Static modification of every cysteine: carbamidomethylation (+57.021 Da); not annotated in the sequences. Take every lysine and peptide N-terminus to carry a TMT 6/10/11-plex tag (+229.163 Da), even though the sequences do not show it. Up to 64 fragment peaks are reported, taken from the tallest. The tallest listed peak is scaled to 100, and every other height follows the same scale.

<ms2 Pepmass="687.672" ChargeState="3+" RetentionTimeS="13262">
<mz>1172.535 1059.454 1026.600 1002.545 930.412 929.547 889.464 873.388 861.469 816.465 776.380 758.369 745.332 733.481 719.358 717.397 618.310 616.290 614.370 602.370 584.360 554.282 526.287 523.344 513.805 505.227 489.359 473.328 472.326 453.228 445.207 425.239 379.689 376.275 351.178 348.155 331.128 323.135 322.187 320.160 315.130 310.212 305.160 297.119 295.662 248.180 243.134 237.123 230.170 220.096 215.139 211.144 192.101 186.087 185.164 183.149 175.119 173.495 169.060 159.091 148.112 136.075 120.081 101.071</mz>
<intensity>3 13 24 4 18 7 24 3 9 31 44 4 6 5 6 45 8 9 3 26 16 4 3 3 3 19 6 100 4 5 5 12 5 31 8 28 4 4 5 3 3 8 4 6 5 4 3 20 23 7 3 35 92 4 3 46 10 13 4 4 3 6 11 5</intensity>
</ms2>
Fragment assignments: 101.071 Q immonium; 120.081 F immonium; 136.075 Y immonium; 175.119 y1+; 230.170 tag ion; 297.119 internal EGQ-H2O; 305.160 y2-NH3+; 315.130 internal EGQ; 322.187 y2+; 453.228 y3+; 505.227 b2+; 616.290 y4+; 618.310 b3+; 719.358 b4+; 745.332 y5+; 758.369 b5-H2O+; 776.380 b5+; 861.469 a6+; 873.388 y6+; 889.464 b6+; 930.412 y7+; 1002.545 b7+; 1059.454 y8+; 1172.535 y9+
Candidates:
* CDITGLLEGQEYMFR: very high
Modifications: only the fixed ones; Elemental formula: C87[13C]4H142N21[15N]O28S2; Explained intensity: 28%; Backbone bonds with an ion: 13 of 14; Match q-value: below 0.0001; Stretches of unproven order: C1-D2

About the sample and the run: The sample analysed here came from Sus scrofa domesticus. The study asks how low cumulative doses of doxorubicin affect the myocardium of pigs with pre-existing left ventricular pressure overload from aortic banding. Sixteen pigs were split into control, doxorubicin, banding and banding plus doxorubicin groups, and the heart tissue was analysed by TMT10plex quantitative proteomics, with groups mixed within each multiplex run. Recorded for this sample: strain: Large White; material: myocardial tissue. Proteins were subjected to digestion with trypsin. Mass spectrometer Orbitrap Fusion, fragmentation HCD.